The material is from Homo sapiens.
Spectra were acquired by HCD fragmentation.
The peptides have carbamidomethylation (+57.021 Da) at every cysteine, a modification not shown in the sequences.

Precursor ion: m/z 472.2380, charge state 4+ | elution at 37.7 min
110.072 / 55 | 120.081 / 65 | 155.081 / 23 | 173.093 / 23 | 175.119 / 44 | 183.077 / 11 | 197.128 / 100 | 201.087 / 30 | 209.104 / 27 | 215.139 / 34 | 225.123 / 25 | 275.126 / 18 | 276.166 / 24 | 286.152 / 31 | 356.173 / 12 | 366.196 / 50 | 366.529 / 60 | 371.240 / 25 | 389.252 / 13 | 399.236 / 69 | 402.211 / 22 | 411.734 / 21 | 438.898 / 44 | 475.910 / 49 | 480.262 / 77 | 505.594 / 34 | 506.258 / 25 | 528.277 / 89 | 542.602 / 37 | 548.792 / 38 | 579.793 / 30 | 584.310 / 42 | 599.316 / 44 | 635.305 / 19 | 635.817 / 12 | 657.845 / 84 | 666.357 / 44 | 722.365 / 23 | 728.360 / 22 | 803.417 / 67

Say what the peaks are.
y1 175.119, y2 276.166, y3 389.252, y5 666.357, y6 803.417, y6++ 402.211, y8++ 506.258, y9++ 579.793, b2 286.152, b3 399.236, b4 528.277, b5 599.316, b6 728.360, y10-H2O++ 635.305, b6-NH3++ 356.173, a3 371.240, internal EA-CO 173.093, internal EA-H2O 183.077, internal LT-H2O 197.128, internal EA 201.087, internal AH 209.104, internal LT 215.139, internal HH 275.126, H immonium 110.072, F immonium 120.081

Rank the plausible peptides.
RELEAEFAHHNYLTR
P(correct): 0.99
Other candidates: none